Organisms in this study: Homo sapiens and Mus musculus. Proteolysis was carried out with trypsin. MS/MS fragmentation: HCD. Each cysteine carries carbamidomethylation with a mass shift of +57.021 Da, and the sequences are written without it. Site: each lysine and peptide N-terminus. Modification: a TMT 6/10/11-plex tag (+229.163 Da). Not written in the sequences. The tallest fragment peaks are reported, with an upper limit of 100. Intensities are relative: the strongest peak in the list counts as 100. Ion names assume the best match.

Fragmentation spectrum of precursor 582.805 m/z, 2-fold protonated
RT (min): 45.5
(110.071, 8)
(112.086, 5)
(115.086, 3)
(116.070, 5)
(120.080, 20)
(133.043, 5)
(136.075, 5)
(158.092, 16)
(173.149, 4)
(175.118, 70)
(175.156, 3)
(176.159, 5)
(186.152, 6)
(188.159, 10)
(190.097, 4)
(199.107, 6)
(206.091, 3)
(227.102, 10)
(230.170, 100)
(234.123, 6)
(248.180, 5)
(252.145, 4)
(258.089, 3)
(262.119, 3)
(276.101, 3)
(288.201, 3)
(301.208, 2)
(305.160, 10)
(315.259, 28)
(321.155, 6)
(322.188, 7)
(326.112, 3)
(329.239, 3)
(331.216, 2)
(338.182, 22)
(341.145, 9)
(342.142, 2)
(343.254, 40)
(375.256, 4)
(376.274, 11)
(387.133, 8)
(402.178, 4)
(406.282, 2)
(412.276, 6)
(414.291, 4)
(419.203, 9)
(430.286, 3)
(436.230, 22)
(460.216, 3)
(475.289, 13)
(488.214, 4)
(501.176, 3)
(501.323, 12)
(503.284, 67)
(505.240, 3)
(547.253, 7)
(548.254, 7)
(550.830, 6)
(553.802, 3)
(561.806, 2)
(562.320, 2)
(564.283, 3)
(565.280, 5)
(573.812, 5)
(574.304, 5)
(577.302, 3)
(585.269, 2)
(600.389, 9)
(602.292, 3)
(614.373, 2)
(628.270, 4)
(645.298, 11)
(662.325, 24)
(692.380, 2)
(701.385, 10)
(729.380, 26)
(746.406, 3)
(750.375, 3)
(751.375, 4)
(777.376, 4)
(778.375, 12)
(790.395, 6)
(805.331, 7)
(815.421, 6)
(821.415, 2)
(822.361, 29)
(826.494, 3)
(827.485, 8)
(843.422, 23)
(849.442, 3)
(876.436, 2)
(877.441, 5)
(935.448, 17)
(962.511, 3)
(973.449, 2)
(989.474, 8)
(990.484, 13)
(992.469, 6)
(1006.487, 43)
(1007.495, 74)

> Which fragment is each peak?
mz,ion
175.118,y1
322.188,y2
436.230,y3
662.325,y5
822.361,y6
343.254,b1
503.284,b2
729.380,b4
843.422,b5
990.484,b6
158.092,y1-NH3
305.160,y2-NH3
419.203,y3-NH3
645.298,y5-NH3
805.331,y6-NH3
315.259,a1
475.289,a2
701.385,a4
199.107,PE-CO internal
227.102,PE internal
234.123,NF-CO internal
258.089,CP internal
262.119,NF internal
341.145,PEN internal
387.133,CPE internal
488.214,PENF internal
501.176,CPEN internal
112.086,immonium R-NH3
120.080,immonium F
133.043,immonium C(cam)
230.170,cleaved tag

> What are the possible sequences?
  LCPENFR | confident